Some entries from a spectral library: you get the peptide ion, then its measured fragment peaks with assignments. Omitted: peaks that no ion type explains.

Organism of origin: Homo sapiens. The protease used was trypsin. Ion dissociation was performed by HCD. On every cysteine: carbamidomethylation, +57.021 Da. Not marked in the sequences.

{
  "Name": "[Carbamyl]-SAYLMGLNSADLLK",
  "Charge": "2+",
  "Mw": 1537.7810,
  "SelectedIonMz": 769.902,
  "m_z": [136.076, 365.147, 930.532, 184.073, 1061.570, 337.152, 202.083, 478.232, 760.425, 1174.654, 147.114, 488.311, 388.148, 260.198, 249.161, 373.283, 559.348, 201.124, 873.513, 646.381, 130.087, 129.103, 387.189, 229.120, 207.114, 228.135, 235.109, 302.155, 274.106, 159.077, 277.157, 1044.545, 300.158, 1043.562, 743.394, 912.525, 913.509],
  "height": [10000, 7812, 3760, 3728, 3181, 2825, 2358, 1775, 1504, 1154, 1041, 962, 923, 919, 820, 813, 751, 692, 644, 609, 600, 595, 508, 457, 418, 405, 386, 319, 300, 298, 278, 251, 250, 244, 235, 230, 228],
  "label": ["imm(Y)", "b3", "y9", "b2-H2O", "y10", "a3", "b2", "b4", "y7", "y11", "y1", "y4", "int NSAD", "y2", "int YL-CO", "y3", "y5", "int DL-CO", "y8", "y6", "y1-NH3", "y1-H2O", "int SADL", "int DL", "int AY-CO", "int LN", "int AY", "int LMG", "int SAD", "int SA", "int YL", "y10-NH3", "int ADL", "y10-H2O", "y7-NH3", "y9-H2O", "y9-NH3"]
}
Probability: 0.99

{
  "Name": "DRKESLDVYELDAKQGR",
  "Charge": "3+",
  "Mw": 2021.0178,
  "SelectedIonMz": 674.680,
  "m_z": [136.075, 559.331, 844.414, 787.440, 175.118, 916.480, 1079.545, 360.198, 422.709, 102.055, 488.291, 200.138, 265.117, 232.139, 101.071, 943.491, 183.112, 472.246, 280.168, 293.112, 729.377, 173.128, 201.123, 337.681, 616.304, 1235.571, 394.223, 112.087, 1106.532, 898.464, 158.092, 229.117],
  "height": [10000, 5659, 4922, 4253, 3908, 3512, 2292, 2072, 2009, 1964, 1727, 1618, 1470, 1410, 1398, 1333, 1332, 1293, 1205, 1189, 1163, 1096, 1001, 953, 911, 862, 819, 800, 791, 780, 762, 695],
  "label": ["imm(Y)", "y5", "b7", "y7", "y1", "y8", "y9", "y3", "b7^2", "imm(E)", "y4", "int AK", "int YE-CO", "y2", "imm(Q)", "b8", "int SL-H2O", "b8^2", "y5^2", "int YE", "b6", "int SL-CO", "int SL", "y6^2", "b5", "b10", "y7^2", "imm(R-NH3)", "b9", "y8-H2O", "y1-NH3", "int LD"]
}
Probability: 0.99